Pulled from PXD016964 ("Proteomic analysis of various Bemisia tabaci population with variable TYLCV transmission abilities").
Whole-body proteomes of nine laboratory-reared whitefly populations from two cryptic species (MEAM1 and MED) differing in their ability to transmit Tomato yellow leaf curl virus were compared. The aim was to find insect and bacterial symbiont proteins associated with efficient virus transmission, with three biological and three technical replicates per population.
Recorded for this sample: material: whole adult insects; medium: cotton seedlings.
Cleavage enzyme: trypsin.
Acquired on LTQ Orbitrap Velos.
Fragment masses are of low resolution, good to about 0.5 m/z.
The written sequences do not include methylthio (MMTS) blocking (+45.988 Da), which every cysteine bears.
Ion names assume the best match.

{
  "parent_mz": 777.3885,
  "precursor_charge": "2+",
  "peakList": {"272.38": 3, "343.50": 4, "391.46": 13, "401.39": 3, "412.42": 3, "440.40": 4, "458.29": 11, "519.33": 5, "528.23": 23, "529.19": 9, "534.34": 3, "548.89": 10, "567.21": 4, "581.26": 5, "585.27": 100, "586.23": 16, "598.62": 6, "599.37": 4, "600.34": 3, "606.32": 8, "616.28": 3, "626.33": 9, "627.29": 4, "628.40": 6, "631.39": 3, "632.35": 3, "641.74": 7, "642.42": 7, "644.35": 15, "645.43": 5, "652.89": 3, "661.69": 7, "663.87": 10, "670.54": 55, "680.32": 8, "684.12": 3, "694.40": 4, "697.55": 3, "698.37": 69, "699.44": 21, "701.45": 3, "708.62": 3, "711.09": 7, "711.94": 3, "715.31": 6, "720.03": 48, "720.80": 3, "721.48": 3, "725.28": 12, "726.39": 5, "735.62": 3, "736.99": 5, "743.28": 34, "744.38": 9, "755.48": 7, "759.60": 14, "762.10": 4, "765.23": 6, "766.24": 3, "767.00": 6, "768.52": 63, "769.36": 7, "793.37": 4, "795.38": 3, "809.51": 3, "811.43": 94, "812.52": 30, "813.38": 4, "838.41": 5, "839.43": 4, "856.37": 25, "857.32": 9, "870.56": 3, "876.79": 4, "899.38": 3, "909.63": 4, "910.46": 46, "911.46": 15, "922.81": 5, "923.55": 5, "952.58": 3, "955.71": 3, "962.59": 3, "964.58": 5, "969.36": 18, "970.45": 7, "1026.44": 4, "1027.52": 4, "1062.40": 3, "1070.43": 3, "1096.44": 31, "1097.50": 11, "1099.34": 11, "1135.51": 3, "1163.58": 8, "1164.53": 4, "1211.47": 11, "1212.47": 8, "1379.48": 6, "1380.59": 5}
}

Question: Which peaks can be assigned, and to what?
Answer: 458.29 b5, 528.23 y4, 529.19 y4 M+1, 548.89 y9^2+, 567.21 y5-H2O, 585.27 y5, 586.23 y5 M+1, 606.32 y10^2+, 616.28 a6, 626.33 b6-H2O, 627.29 b6-H2O M+1, 644.35 b6, 645.43 b6 M+1, 670.54 y12^2+, 680.32 y6-H2O, 698.37 y6, 699.44 y6 M+1, 715.31 a7, 720.03 y13^2+, 725.28 b7-H2O, 726.39 b7-H2O M+1, 743.28 b7, 744.38 b7 M+1, 768.52 precursor-H2O^2+, 793.37 y7-H2O, 811.43 y7, 812.52 y7 M+1, 838.41 b8-H2O, 856.37 b8, 857.32 b8 M+1, 910.46 y8, 911.46 y8 M+1, 969.36 b9, 970.45 b9 M+1, 1026.44 b10, 1096.44 y9, 1097.50 y9 M+1, 1163.58 b11, 1164.53 b11 M+1, 1211.47 y10, 1212.47 y10 M+1

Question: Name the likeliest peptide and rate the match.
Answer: DVGADWVILGHSER, 0.99

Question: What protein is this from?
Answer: Triosephosphate isomerase (BEMITA_LOCUS9604, A0A7S5HG25), residues 84 to 97.

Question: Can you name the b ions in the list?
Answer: b5, b6, b7, b8, b9, b10 and b11.

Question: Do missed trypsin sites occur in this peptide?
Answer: There are none.

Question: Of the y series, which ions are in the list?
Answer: y4, y5, y6, y7, y8, y9, y10, y12 and y13.